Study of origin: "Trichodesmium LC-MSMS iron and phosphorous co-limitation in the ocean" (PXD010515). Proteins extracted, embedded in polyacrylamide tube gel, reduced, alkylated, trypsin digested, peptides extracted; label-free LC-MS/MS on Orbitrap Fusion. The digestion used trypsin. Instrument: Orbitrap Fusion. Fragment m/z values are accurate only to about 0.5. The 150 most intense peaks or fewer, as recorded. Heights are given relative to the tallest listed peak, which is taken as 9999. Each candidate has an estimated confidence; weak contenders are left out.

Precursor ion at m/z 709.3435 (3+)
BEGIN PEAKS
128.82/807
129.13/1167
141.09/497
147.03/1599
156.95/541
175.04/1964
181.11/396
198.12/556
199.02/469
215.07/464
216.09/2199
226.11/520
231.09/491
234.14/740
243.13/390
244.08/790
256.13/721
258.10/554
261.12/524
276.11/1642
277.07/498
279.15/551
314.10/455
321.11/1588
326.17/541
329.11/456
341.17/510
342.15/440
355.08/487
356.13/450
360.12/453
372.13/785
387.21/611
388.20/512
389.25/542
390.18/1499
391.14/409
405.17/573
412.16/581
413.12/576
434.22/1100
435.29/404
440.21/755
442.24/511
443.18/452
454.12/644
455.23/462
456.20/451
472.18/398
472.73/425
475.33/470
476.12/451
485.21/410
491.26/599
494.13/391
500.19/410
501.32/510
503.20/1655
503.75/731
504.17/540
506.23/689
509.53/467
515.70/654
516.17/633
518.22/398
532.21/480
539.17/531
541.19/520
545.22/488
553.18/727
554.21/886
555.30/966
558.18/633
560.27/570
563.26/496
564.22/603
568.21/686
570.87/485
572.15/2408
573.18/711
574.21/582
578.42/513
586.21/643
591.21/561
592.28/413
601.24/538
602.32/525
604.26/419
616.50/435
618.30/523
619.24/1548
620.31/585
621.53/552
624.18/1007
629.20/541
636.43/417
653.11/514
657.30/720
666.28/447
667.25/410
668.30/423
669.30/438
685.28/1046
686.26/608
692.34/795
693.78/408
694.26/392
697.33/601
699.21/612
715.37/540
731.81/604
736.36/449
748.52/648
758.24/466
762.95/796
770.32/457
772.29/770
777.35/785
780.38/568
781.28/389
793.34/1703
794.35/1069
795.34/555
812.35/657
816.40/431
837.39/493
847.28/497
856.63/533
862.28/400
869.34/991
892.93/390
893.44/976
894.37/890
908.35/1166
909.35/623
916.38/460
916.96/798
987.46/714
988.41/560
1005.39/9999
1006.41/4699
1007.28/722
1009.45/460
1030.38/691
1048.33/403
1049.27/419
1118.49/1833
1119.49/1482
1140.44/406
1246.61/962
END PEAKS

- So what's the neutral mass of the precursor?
  2125.009 Da = 3 × (m/z − 1.00728).

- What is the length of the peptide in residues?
  19 residues long.

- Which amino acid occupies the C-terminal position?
  Lysine, written K.

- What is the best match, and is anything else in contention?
  1) SSSQLTEM[+15.9949]KLPDTEEISSK: 0.99

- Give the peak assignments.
  y1 = 147.03, y3 = 321.11, y4 = 434.22, y5 = 563.26, y6 = 692.34, y7 = 793.34, y8 = 908.35, y9 = 1005.39, y10 = 1118.49, y11 = 1246.61, y11^2+ = 624.18, y15^2+ = 869.34, b2 = 175.04, b4 = 390.18, b6 = 604.26, y1-H2O = 129.13, y2-H2O = 216.09, b3-H2O = 244.08, b4-H2O = 372.13, b5-H2O = 485.21, b5 or y9^2+ = 503.20, b4 isotope = 391.14, y4 isotope = 435.29, y7 isotope = 794.35, y8 isotope = 909.35, y9 isotope = 1006.41, y10 isotope = 1119.49

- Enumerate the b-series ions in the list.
  b2, b4 and b6.

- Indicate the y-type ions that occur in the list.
  y1, y3, y4, y5, y6, y7, y8, y9, y10, y11 and y15.